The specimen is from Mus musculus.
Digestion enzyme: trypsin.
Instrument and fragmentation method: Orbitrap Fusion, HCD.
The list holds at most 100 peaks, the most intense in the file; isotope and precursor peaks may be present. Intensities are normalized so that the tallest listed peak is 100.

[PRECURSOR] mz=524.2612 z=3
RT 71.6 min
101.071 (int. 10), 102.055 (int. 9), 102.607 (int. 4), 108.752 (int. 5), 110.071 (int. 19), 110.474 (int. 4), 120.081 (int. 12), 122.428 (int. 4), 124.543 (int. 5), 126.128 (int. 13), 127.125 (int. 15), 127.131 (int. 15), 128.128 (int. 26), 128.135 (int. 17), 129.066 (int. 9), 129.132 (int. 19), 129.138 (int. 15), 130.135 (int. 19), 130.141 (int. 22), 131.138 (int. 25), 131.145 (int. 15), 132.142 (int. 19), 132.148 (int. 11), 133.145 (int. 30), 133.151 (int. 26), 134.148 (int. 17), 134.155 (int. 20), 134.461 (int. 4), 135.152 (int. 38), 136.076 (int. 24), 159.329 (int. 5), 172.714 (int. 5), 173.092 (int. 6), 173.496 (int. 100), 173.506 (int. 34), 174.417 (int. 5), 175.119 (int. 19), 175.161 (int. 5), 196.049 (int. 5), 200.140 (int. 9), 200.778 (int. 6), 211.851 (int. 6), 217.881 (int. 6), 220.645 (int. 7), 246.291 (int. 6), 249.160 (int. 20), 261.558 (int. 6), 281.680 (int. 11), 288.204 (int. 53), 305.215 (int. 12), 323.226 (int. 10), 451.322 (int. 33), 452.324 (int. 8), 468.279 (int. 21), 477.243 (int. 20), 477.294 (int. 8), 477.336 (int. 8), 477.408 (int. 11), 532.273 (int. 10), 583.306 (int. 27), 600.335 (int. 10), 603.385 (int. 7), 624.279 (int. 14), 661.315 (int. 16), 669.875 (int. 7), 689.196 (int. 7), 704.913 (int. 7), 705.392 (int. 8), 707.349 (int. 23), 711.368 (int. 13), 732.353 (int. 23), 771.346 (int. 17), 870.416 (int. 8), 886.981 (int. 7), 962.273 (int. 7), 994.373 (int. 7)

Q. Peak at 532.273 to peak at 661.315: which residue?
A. Here the gap is 129.042, a match for glutamate (E) with its residue mass of 129.043.

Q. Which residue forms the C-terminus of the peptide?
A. Arginine, R.

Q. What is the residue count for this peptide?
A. Residue count: 10.

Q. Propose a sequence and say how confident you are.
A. (+304.21)-YDQQAEEDLR
Conf.: very high, 99%
Also possible: none

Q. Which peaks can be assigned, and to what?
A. 101.071 imm Q, 102.055 imm E, 126.128 reporter ion, 127.125 reporter ion, 127.131 reporter ion, 128.128 reporter ion, 128.135 reporter ion, 129.132 reporter ion, 129.138 reporter ion, 130.135 reporter ion, 130.141 reporter ion, 131.138 reporter ion, 131.145 reporter ion, 132.142 reporter ion, 132.148 reporter ion, 133.145 reporter ion, 133.151 reporter ion, 134.148 reporter ion, 134.155 reporter ion, 135.152 reporter ion, 136.076 imm Y, 175.119 y1, 288.204 y2, 305.215 cleaved tag, 468.279 b1, 532.273 y4, 583.306 b2, 661.315 y5, 711.368 b3, 732.353 y6

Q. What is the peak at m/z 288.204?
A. Identity of m/z 288.204: y2 - the last 2 residues (LR), charge 1+.

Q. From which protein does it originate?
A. Calponin-3 (Cnn3, Q9DAW9), residues 24 to 33.

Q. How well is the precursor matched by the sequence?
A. By calculation the m/z is 524.2605, which means an error of +1.4 ppm.